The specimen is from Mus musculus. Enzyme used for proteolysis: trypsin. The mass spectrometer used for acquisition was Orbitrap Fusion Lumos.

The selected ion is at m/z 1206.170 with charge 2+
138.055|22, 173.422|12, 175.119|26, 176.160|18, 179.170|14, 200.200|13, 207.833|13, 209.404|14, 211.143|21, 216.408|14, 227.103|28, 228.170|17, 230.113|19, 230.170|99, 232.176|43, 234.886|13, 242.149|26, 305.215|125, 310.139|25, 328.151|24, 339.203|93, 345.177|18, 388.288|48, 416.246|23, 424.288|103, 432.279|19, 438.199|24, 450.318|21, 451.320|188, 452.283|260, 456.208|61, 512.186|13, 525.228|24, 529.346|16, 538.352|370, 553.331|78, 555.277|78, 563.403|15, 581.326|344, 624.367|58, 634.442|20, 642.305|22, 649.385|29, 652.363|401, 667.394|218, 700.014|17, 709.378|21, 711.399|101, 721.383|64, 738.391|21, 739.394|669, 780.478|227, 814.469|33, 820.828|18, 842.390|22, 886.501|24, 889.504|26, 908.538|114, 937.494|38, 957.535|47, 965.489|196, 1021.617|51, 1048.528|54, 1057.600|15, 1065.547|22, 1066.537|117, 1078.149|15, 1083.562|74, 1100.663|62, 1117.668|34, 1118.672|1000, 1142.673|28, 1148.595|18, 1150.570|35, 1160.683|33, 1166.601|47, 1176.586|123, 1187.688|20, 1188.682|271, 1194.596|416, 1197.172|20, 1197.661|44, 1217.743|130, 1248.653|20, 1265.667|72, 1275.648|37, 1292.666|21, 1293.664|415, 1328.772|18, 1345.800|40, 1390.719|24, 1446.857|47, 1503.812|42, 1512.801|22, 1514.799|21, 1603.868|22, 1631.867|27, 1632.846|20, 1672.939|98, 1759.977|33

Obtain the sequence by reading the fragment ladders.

The precursor is at m/z 1206.170, its charge is 2+, and its neutral mass is 2410.325 Da.

y series, reading in from the C-terminus, initial value water plus a proton (19.018):
y1 451.320: +432.302 = K(+304.21)
y2 538.352: +87.032 = S
y3 667.394: +129.042 = E
y4 780.478: +113.084 = L/I
y5 908.538: +128.060 = Q
y6 1021.617: +113.079 = L/I
y7 1118.672: +97.055 = P
y8 1217.743: +99.071 = V
y9 1345.800: +128.057 = Q
y10 1446.857: +101.057 = T
y12 1672.939: +226.082 = possibly E + P
y13 1759.977: +87.038 = S
Remaining mass between the last y ion and MH+: 651.36 = a gap, left open

The b ions, taken from the N-terminus, build up from a proton (1.007):
b1 452.283: +451.276 = F with the terminal +304.21
b2 581.326: +129.043 = E
b3 652.363: +71.037 = A
b4 739.394: +87.031 = S
b6 965.489: +226.095 = possibly E + P
b7 1066.537: +101.048 = T
b8 1194.596: +128.059 = Q
b9 1293.664: +99.068 = V
b10 1390.719: +97.055 = P
b11 1503.812: +113.093 = L/I
b12 1631.867: +128.055 = Q

So far the sequence reads (+304.21)-FEAS[226.095 Da]TQVPLQLESK(+304.21), with masses in place of the unread parts. Any L could be I.

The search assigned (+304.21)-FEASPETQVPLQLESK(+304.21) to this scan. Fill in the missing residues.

226.095 = PE (calculated 226.095)
The peptide's calculated mass is 2410.324 Da.

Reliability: 99%
What each peak is: int(PL) 211.143 | int(PE) 227.103 | int(TQ) 230.113 | int(LQ) 242.149 | tag ion 305.215 | int(PET-H2O) 310.139 | int(PET) 328.151 | int(PLQ) 339.203 | a(1) 424.288 | y(1) 451.320 | b(1) 452.283 | int(PETQ) 456.208 | y(2) 538.352 | a(2) 553.331 | int(PETQV) 555.277 | b(2) 581.326 | a(3) 624.367 | y(3)-H2O 649.385 | b(3) 652.363 | y(3) 667.394 | a(4) 711.399 | b(4)-H2O 721.383 | b(4) 739.394 | y(4) 780.478 | y(5) 908.538 | a(6) 937.494 | b(6) 965.489 | y(6) 1021.617 | b(7)-H2O 1048.528 | b(7) 1066.537 | y(7)-H2O 1100.663 | y(7) 1118.672 | a(8) 1166.601 | b(8)-H2O 1176.586 | b(8) 1194.596 | prec-H2O^2 1197.172 | prec-NH3^2 1197.661 | y(8) 1217.743 | a(9) 1265.667 | b(9)-H2O 1275.648 | b(9) 1293.664 | y(9)-NH3 1328.772 | y(9) 1345.800 | b(10) 1390.719 | y(10) 1446.857 | b(11) 1503.812 | a(12) 1603.868 | b(12) 1631.867 | y(12) 1672.939 | y(13) 1759.977